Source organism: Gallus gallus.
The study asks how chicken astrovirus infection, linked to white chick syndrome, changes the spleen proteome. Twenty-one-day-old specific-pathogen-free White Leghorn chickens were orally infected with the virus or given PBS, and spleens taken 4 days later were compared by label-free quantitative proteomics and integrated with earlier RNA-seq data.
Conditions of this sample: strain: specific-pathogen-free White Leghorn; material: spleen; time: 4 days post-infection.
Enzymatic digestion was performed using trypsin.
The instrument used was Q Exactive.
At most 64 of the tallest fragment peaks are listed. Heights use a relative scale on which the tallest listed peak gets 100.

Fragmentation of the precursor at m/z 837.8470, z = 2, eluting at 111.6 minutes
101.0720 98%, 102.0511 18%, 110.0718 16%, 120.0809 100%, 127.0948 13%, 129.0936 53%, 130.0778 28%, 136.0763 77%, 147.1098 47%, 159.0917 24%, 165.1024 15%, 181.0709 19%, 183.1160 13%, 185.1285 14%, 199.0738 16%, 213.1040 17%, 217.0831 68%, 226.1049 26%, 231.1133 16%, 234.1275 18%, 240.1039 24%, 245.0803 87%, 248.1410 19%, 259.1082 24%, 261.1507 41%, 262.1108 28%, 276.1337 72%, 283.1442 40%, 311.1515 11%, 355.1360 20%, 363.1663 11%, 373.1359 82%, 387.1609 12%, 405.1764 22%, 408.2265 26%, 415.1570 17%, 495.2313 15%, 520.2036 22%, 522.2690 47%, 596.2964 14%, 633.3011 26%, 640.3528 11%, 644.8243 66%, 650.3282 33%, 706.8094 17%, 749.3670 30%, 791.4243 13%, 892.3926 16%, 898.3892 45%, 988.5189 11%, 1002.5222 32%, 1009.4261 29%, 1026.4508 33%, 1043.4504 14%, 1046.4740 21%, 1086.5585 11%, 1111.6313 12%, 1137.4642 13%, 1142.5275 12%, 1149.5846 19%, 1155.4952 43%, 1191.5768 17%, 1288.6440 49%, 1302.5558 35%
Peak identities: 261.1507 -> y2 +NK, 408.2265 -> y3 +F, 522.2690 -> y4 +N, 650.3282 -> y5 +Q, 898.3892 -> y7 +C[+45.9877]V, 1026.4508 -> y8 +Q, 1155.4952 -> y9 +E, 1302.5558 -> y10 +F, 245.0803 -> b2 +DE, 373.1359 -> b3 +Q, 520.2036 -> b4 +F, 633.3011 -> y5-17, 1009.4261 -> y8-17, 1137.4642 -> y9-18, 706.8094 -> y11-18^2, 217.0831 -> a2, 405.1764 -> internal EQF, 101.0720 -> immonium Q, 120.0809 -> immonium F
Peptide call: DEQFEQC[+45.9877]VQNFNK
Match confidence: 0.99
Calculated mass: 1673.6814 Da | Matched intensity: 45% | Bond coverage: 9 of 12 | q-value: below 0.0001 | Order not shown by the fragments: D1-E2, C7-V8, N12-K13